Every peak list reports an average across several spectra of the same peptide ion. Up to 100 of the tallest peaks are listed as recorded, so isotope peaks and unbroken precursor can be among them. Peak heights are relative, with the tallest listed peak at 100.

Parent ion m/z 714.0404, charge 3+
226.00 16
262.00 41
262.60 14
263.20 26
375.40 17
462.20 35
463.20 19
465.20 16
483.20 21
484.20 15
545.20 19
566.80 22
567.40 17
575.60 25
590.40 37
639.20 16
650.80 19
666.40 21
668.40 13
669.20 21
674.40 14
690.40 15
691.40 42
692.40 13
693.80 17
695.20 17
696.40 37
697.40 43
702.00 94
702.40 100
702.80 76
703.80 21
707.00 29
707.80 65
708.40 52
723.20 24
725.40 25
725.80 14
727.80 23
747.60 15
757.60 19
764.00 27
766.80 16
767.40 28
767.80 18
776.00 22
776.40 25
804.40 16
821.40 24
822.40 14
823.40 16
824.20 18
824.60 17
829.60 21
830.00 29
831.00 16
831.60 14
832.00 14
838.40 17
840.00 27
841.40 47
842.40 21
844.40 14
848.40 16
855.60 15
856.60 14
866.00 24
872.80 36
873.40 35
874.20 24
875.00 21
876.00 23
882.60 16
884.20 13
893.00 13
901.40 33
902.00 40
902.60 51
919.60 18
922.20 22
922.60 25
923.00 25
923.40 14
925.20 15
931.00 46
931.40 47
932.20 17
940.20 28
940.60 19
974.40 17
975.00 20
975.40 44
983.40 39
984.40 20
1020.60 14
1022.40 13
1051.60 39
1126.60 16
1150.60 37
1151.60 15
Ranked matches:
- Q[Gln->pyro-Glu]GGLGSMNIPLVADLTQSISR - 99%
Mods: cyclisation to pyroglutamate on Q1; Calculated monoisotopic mass: 2139.0994 Da; Share of listed intensity explained: 32%
Assigned peaks: 708.40 is parent-H2O+++, 841.40 is b9, 931.00 is b19-H2O++, 691.40 is y6, 262.00 is y2, 1051.60 is b11, 983.40 is b20++, 1150.60 is b12, 590.40 is y5, 872.80 is y16++, 462.20 is y4, 901.40 is y17++, 707.00 is y13++, 940.20 is b19++, 764.00 is y14++, 840.00 is b17++, 725.40 is b15++, 776.00 is b16++, 483.20 is b6, 842.40 is b9 isotope, 829.60 is y15++, 919.60 is y8, 375.40 is y3, 804.40 is y7, 823.40 is b9-H2O, 226.00 is b3, 465.20 is b6-H2O, 1151.60 is b12 isotope, 692.40 is y6 isotope

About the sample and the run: Species: Danio rerio. Note that fragmentation was by CID. Expect fragment mass errors of up to 0.5 m/z.